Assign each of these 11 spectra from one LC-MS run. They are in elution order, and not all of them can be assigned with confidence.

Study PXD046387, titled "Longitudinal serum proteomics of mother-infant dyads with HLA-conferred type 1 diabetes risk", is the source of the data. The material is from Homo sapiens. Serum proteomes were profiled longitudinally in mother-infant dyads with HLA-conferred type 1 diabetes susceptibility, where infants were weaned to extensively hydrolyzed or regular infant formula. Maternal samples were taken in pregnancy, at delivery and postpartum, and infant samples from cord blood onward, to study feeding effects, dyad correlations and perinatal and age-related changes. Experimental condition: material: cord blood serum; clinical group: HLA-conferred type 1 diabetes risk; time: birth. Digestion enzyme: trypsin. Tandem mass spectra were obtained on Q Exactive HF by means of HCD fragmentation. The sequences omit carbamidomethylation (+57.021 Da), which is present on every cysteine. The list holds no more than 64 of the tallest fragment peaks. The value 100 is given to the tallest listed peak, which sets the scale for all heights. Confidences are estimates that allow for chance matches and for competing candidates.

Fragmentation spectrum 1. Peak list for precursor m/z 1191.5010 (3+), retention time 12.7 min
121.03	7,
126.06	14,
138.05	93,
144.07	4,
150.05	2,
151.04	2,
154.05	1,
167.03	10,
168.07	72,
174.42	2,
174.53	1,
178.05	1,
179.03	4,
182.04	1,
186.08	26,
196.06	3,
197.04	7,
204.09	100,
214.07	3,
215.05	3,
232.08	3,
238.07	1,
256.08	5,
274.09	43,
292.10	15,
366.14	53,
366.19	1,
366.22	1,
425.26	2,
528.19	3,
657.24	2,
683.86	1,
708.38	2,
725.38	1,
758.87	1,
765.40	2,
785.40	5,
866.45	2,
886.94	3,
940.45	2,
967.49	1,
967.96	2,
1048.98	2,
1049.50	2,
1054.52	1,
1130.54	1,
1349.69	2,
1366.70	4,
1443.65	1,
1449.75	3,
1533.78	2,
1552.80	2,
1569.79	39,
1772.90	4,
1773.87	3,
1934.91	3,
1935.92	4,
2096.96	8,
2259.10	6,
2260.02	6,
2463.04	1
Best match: VVN(HexNAc4Hex5NeuAc2)STTGPGEHLR selected as M+1
ID confidence: probable
Modifications: an N-glycan of composition HexNAc4Hex5NeuAc2 on N3 | Monoisotopic mass: 3570.4725 Da | Cleavages seen: 6 of 12 | Observed mass: 3571.481 Da (M+1 peak)
Annotation: 425.26 -> y3 | 708.38 -> y6 | 765.40 -> y7 | 866.45 -> y8 | 967.49 -> y9 | 1054.52 -> y10 | 138.05 -> ox HexNAc fragment | 144.07 -> ox HexNAc fragment | 168.07 -> ox HexNAc-2H2O | 186.08 -> ox HexNAc-H2O | 204.09 -> ox HexNAc | 274.09 -> ox NeuAc-H2O | 292.10 -> ox NeuAc | 366.14 -> ox HexHexNAc | 528.19 -> ox Hex2HexNAc | 657.24 -> ox HexHexNAcNeuAc | 683.86 -> Y0(2+) | 785.40 -> Y1(2+) | 886.94 -> Y2(2+) | 967.96 -> Y3(2+) | 1048.98 -> Y4(2+) | 1366.70 -> Y0 | 1569.79 -> Y1 | 1934.91 -> Y3 | 2096.96 -> Y4 | 1935.92 -> Y3 M+1

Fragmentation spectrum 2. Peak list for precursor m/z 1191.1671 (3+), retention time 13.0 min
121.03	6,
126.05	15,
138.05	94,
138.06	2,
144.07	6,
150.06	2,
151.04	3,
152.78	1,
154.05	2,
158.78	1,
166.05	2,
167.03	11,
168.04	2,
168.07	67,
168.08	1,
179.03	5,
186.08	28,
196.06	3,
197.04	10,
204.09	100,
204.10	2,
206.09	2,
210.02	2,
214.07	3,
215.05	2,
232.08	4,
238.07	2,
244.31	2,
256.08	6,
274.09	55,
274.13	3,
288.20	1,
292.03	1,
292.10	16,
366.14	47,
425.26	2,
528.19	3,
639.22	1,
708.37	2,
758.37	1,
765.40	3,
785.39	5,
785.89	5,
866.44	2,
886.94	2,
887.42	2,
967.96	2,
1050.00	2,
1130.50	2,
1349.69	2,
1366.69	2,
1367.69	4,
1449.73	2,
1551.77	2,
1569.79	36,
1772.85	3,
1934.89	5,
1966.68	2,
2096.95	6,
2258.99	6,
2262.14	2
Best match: VVN(HexNAc4Hex5NeuAc2)STTGPGEHLR
ID confidence: probable
Modifications: an N-glycan of composition HexNAc4Hex5NeuAc2 on N3 | Monoisotopic mass: 3570.4725 Da | Cleavages seen: 5 of 12 | Observed mass: 3570.479 Da
Annotation: 288.20 -> y2 | 425.26 -> y3 | 708.37 -> y6 | 765.40 -> y7 | 866.44 -> y8 | 138.05 -> ox HexNAc fragment | 144.07 -> ox HexNAc fragment | 168.07 -> ox HexNAc-2H2O | 186.08 -> ox HexNAc-H2O | 204.09 -> ox HexNAc | 274.09 -> ox NeuAc-H2O | 292.10 -> ox NeuAc | 366.14 -> ox HexHexNAc | 528.19 -> ox Hex2HexNAc | 785.39 -> Y1(2+) | 886.94 -> Y2(2+) | 967.96 -> Y3(2+) | 1366.69 -> Y0 | 1569.79 -> Y1 | 1772.85 -> Y2 | 1934.89 -> Y3 | 2096.95 -> Y4 | 2258.99 -> Y5 | 785.89 -> Y1(2+) M+1

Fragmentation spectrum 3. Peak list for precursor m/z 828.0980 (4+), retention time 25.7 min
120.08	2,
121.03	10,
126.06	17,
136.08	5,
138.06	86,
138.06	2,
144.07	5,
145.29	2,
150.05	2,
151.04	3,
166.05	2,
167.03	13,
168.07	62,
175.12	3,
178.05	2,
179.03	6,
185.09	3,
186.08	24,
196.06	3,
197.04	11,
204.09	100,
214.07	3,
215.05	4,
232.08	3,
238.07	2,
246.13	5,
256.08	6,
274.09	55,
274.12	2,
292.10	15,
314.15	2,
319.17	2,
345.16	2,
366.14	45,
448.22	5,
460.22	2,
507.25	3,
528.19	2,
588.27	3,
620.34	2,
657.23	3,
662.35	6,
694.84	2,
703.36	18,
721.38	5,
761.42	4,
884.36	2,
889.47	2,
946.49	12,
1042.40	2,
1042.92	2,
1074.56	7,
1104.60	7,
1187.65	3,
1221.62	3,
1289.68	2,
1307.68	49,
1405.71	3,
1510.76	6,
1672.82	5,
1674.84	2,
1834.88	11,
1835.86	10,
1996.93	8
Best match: GLN(HexNAc4Hex5NeuAc2)VTLSSTGR
ID confidence: probable
Modifications: an N-glycan of composition HexNAc4Hex5NeuAc2 on N3 | Monoisotopic mass: 3308.3659 Da | Cleavages seen: 4 of 10 | Observed mass: 3308.363 Da
Annotation: 175.12 -> y1 | 507.25 -> y5 | 620.34 -> y6 | 721.38 -> y7 | 138.06 -> ox HexNAc fragment | 144.07 -> ox HexNAc fragment | 168.07 -> ox HexNAc-2H2O | 186.08 -> ox HexNAc-H2O | 204.09 -> ox HexNAc | 274.09 -> ox NeuAc-H2O | 292.10 -> ox NeuAc | 366.14 -> ox HexHexNAc | 528.19 -> ox Hex2HexNAc | 657.23 -> ox HexHexNAcNeuAc | 1104.60 -> Y0 | 1307.68 -> Y1 | 1510.76 -> Y2 | 1672.82 -> Y3 | 1834.88 -> Y4 | 1996.93 -> Y5

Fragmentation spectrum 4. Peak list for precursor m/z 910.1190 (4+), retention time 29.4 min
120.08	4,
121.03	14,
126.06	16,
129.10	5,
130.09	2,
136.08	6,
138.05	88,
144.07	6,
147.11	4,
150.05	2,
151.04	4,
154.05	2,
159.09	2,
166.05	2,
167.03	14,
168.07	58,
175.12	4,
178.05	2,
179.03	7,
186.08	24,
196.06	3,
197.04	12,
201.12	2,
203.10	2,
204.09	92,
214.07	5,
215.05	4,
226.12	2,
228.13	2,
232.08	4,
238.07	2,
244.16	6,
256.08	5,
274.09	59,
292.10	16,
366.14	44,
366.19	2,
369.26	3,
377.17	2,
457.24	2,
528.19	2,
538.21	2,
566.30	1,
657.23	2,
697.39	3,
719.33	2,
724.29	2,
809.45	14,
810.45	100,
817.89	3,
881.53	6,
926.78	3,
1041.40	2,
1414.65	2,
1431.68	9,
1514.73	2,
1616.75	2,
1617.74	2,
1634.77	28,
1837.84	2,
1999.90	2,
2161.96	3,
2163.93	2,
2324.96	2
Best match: LNAENN(HexNAc4Hex5NeuAc2)ATFYFK selected as M+1
ID confidence: probable
Modifications: an N-glycan of composition HexNAc4Hex5NeuAc2 on N6 | Monoisotopic mass: 3635.4555 Da | Cleavages seen: 3 of 11 | Observed mass: 3636.447 Da (M+1 peak)
Annotation: 147.11 -> y1 | 457.24 -> y3 | 228.13 -> b2 | 129.10 -> y1-H2O | 130.09 -> y1-NH3 | 138.05 -> ox HexNAc fragment | 144.07 -> ox HexNAc fragment | 168.07 -> ox HexNAc-2H2O | 186.08 -> ox HexNAc-H2O | 204.09 -> ox HexNAc | 274.09 -> ox NeuAc-H2O | 292.10 -> ox NeuAc | 366.14 -> ox HexHexNAc | 528.19 -> ox Hex2HexNAc | 657.23 -> ox HexHexNAcNeuAc | 817.89 -> Y1(2+) | 1431.68 -> Y0 | 1634.77 -> Y1 | 1837.84 -> Y2 | 1999.90 -> Y3 | 2161.96 -> Y4 | 120.08 -> imm F | 136.08 -> imm Y

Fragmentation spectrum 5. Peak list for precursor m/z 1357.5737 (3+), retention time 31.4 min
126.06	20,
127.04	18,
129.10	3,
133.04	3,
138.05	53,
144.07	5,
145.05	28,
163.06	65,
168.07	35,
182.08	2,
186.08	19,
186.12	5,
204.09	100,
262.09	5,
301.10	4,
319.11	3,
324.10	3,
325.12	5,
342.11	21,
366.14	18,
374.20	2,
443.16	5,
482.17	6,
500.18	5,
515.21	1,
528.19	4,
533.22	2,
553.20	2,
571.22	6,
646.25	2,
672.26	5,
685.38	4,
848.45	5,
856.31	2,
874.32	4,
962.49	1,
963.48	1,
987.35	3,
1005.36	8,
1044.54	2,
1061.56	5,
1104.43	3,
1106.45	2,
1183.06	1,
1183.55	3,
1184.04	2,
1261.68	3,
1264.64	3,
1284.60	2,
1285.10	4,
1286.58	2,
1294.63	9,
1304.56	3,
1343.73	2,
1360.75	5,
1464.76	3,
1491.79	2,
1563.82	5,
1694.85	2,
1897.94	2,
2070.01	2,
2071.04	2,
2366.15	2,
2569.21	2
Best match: STGKPTLYNVSLVMSDTAGTCY carrying about 1705 Da of N-glycan of unsettled composition, taking the precursor as the M+1 isotope peak
ID confidence: probable
Observed mass: 4069.699 Da
Annotation: 182.08 -> y1 | 342.11 -> y2 | 443.16 -> y3 | 500.18 -> y4 | 571.22 -> y5 | 672.26 -> y6 | 874.32 -> y8 | 1005.36 -> y9 | 1104.43 -> y10 | 1304.56 -> y12 | 374.20 -> b4 | 685.38 -> b7 | 848.45 -> b8 | 962.49 -> b9 | 1061.56 -> b10 | 1261.68 -> b12 | 1360.75 -> b13 | 1491.79 -> b14 | 324.10 -> y2-H2O | 482.17 -> y4-H2O | 553.20 -> y5-H2O | 856.31 -> y8-H2O | 987.35 -> y9-H2O | 1044.54 -> b10-NH3 | 1343.73 -> b13-NH3 | 138.05 -> ox HexNAc fragment | 144.07 -> ox HexNAc fragment | 168.07 -> ox HexNAc-2H2O | 186.08 -> ox HexNAc-H2O | 204.09 -> ox HexNAc | 366.14 -> ox HexHexNAc | 528.19 -> ox Hex2HexNAc | 1183.06 -> Y0(2+) | 1284.60 -> Y1(2+) | 186.12 -> int GK | 262.09 -> int TC | 301.10 -> int GTC-H2O | 319.11 -> int GTC | 133.04 -> imm C(cam) | 1285.10 -> Y1(2+) M+1

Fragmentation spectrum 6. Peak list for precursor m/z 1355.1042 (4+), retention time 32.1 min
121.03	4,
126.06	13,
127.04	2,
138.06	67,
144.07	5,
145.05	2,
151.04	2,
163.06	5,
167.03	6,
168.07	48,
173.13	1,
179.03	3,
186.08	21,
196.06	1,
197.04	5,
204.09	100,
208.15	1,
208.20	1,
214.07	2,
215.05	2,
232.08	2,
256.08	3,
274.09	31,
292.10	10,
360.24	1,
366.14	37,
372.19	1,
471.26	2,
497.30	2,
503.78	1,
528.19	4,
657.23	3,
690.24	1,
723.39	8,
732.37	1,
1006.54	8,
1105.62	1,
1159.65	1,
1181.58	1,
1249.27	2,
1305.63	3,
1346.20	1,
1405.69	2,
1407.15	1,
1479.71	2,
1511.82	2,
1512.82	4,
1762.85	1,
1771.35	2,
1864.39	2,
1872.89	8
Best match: not identified
Observed mass: 5416.388 Da

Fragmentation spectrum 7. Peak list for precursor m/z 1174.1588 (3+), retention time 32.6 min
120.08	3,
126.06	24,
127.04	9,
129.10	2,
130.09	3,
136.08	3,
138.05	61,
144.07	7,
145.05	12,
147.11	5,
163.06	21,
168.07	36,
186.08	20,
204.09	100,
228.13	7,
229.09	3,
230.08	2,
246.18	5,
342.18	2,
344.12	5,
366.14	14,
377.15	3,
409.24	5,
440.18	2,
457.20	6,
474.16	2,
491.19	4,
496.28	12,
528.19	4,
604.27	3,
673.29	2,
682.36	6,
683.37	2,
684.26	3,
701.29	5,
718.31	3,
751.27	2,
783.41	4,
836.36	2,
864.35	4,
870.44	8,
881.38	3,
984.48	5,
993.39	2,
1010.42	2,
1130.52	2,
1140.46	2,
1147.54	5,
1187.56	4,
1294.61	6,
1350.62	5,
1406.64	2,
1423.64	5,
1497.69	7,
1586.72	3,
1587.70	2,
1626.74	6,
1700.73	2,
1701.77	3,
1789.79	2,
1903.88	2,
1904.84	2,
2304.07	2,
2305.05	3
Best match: unassigned
Observed mass: 3519.455 Da

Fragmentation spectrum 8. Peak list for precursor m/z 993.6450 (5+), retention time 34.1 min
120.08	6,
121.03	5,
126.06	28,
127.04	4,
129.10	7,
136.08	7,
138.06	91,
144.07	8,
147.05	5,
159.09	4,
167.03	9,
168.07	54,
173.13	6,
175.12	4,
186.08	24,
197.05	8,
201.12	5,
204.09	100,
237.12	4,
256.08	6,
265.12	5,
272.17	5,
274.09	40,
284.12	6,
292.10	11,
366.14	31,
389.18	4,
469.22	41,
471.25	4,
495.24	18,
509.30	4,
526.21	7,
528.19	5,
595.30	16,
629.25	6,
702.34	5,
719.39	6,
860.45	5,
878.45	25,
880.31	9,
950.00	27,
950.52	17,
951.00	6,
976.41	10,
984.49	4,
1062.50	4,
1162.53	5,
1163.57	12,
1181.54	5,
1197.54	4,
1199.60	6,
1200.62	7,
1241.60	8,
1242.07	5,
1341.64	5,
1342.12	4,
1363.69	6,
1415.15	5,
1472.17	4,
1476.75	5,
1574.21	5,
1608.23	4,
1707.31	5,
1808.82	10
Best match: SLGNVN(HexNAc3Hex4NeuAc1)FTVSAEALESQELCGTEVPSVPEHGR selected as M+2
ID confidence: probable
Modifications: an N-glycan of composition HexNAc3Hex4NeuAc1 on N6 | Monoisotopic mass: 4961.1653 Da | Cleavages seen: 10 of 31 | Observed mass: 4963.189 Da (M+2 peak)
Annotation: 175.12 -> y1 | 595.30 -> y5 | 878.45 -> y8 | 1062.50 -> y19(2+) | 1162.53 -> y21(2+) | 1241.60 -> y23(2+) | 1341.64 -> y25(2+) | 1415.15 -> y26(2+) | 1472.17 -> y27(2+) | 201.12 -> b2 | 471.25 -> b5 | 860.45 -> y8-H2O | 173.13 -> a2 | 138.06 -> ox HexNAc fragment | 144.07 -> ox HexNAc fragment | 168.07 -> ox HexNAc-2H2O | 186.08 -> ox HexNAc-H2O | 204.09 -> ox HexNAc | 274.09 -> ox NeuAc-H2O | 292.10 -> ox NeuAc | 366.14 -> ox HexHexNAc | 528.19 -> ox Hex2HexNAc | 1707.31 -> Y0(2+) | 1808.82 -> Y1(2+) | 120.08 -> imm F

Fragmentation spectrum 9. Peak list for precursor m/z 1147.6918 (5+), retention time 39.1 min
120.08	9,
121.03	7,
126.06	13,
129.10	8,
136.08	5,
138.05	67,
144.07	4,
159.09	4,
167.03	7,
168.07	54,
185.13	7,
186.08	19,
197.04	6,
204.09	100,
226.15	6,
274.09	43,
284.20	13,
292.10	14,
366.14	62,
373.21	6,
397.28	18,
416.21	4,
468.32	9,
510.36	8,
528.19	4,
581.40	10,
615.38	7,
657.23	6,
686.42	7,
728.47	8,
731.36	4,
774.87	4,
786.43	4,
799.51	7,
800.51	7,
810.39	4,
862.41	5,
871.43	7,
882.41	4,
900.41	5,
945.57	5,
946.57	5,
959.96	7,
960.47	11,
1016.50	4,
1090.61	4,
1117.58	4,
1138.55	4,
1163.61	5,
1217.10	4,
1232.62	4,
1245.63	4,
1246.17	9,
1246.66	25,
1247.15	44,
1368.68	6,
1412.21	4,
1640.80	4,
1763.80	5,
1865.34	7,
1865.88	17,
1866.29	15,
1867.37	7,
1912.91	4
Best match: NCGVNCSGDVFTALIGEIASPNYPKPYPENSR, glycosylated (about 2206 Da of glycan, composition uncertain), taking the precursor as the M+2 isotope peak
ID confidence: probable
Observed mass: 5733.423 Da
Annotation: 862.41 -> y7 | 731.36 -> y12(2+) | 774.87 -> y13(2+) | 810.39 -> y14(2+) | 959.96 -> y17(2+) | 1016.50 -> y18(2+) | 1232.62 -> y22(2+) | 138.05 -> ox HexNAc fragment | 144.07 -> ox HexNAc fragment | 168.07 -> ox HexNAc-2H2O | 186.08 -> ox HexNAc-H2O | 204.09 -> ox HexNAc | 274.09 -> ox NeuAc-H2O | 292.10 -> ox NeuAc | 366.14 -> ox HexHexNAc | 528.19 -> ox Hex2HexNAc | 657.23 -> ox HexHexNAcNeuAc | 882.41 -> Y0(4+) | 1763.80 -> Y0(2+) | 1865.34 -> Y1(2+) | 185.13 -> int AL | 226.15 -> int PK | 284.20 -> int LIG | 120.08 -> imm F | 136.08 -> imm Y | 960.47 -> y17(2+) M+1

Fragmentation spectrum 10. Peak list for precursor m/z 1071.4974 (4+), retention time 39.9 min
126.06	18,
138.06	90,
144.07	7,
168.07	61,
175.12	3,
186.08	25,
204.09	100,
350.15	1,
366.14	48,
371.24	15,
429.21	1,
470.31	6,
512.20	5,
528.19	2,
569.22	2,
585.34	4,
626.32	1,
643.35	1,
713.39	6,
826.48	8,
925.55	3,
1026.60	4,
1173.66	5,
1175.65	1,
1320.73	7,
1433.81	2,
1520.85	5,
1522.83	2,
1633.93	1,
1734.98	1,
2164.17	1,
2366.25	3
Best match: no confident match
Observed mass: 4281.960 Da

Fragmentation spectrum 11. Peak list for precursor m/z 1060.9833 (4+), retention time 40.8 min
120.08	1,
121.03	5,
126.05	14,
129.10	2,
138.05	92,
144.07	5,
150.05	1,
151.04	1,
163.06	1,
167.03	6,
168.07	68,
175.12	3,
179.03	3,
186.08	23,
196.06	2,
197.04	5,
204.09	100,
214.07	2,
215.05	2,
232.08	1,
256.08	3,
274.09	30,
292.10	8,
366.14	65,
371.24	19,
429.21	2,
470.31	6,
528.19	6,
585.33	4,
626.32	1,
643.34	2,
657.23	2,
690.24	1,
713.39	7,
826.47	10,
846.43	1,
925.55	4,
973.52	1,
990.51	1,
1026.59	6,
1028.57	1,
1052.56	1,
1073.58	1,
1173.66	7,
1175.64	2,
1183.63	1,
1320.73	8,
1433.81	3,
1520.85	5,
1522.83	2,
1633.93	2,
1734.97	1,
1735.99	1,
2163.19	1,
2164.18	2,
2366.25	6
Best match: VSN(HexNAc4Hex6NeuAc1)QTLSLFFTVLQDVPVR selected as M+2
ID confidence: probable
Modifications: an N-glycan of composition HexNAc4Hex6NeuAc1 on N3 | Monoisotopic mass: 4237.9034 Da | Cleavages seen: 14 of 18 | Observed mass: 4239.904 Da (M+2 peak)
Annotation: 175.12 -> y1 | 371.24 -> y3 | 470.31 -> y4 | 585.33 -> y5 | 713.39 -> y6 | 826.47 -> y7 | 925.55 -> y8 | 1026.59 -> y9 | 1173.66 -> y10 | 1320.73 -> y11 | 1433.81 -> y12 | 1520.85 -> y13 | 1633.93 -> y14 | 1734.97 -> y15 | 429.21 -> b4 | 643.34 -> b6 | 626.32 -> b6-NH3 | 138.05 -> ox HexNAc fragment | 144.07 -> ox HexNAc fragment | 168.07 -> ox HexNAc-2H2O | 186.08 -> ox HexNAc-H2O | 204.09 -> ox HexNAc | 274.09 -> ox NeuAc-H2O | 292.10 -> ox NeuAc | 366.14 -> ox HexHexNAc | 528.19 -> ox Hex2HexNAc | 657.23 -> ox HexHexNAcNeuAc | 1183.63 -> Y1(2+) | 2163.19 -> Y0 | 2366.25 -> Y1 | 120.08 -> imm F | 2164.18 -> Y0 M+1